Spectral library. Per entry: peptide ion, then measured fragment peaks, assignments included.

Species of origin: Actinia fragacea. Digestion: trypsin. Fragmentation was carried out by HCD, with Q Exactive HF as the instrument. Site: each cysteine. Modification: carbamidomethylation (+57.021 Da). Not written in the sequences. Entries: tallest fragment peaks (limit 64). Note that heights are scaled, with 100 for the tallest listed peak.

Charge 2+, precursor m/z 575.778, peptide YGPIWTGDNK
Peak: 101.0707 / 12
Peak: 102.0549 / 26
Peak: 104.0527 / 11
Peak: 110.0710 / 31
Peak: 115.0862 / 9
Peak: 120.0804 / 30
Peak: 127.0862 / 11
Peak: 129.1017 / 63 "y1-H2O"
Peak: 130.0857 / 14 "y1-NH3"
Peak: 136.0750 / 100 "Y immonium"
Peak: 147.1121 / 25 "y1"
Peak: 155.0807 / 27
Peak: 158.0915 / 9
Peak: 159.0908 / 20 "W immonium"
Peak: 173.1274 / 9
Peak: 175.1180 / 35
Peak: 181.0710 / 34
Peak: 183.1113 / 10
Peak: 183.1483 / 86
Peak: 185.1276 / 13
Peak: 193.0962 / 9 "a2"
Peak: 197.1276 / 15
Peak: 201.1223 / 20
Peak: 204.1334 / 12
Peak: 209.0658 / 24
Peak: 211.1429 / 26
Peak: 215.1376 / 15
Peak: 221.0909 / 10 "b2"
Peak: 225.1223 / 14
Peak: 226.1170 / 10
Peak: 229.1171 / 16
Peak: 230.0761 / 8
Peak: 240.1693 / 8
Peak: 243.1324 / 9
Peak: 244.1266 / 10 "y2-NH3"
Peak: 261.1543 / 36 "y2"
Peak: 264.1076 / 16
Peak: 266.0872 / 8
Peak: 268.1643 / 9 "internal GPI"
Peak: 288.2015 / 22
Peak: 310.1136 / 17
Peak: 318.1418 / 10 "b3"
Peak: 347.2264 / 9
Peak: 354.1632 / 32
Peak: 403.2313 / 11
Peak: 411.1747 / 13
Peak: 433.2018 / 30 "y4"
Peak: 453.2317 / 13
Peak: 465.7356 / 21 "y8++"
Peak: 514.3060 / 12
Peak: 534.2486 / 56 "y5"
Peak: 566.7574 / 20
Peak: 585.3428 / 48
Peak: 635.3478 / 10
Peak: 694.3461 / 23
Peak: 698.4260 / 44
Peak: 703.3007 / 9 "y6-NH3"
Peak: 720.3260 / 100 "y6"
Peak: 833.4108 / 24 "y7"
Peak: 841.4167 / 31
Peak: 908.4740 / 8
Peak: 930.4620 / 12 "y8"
Peak: 942.4645 / 14
Peak: 987.4833 / 18 "y9"
Estimated confidence: 99%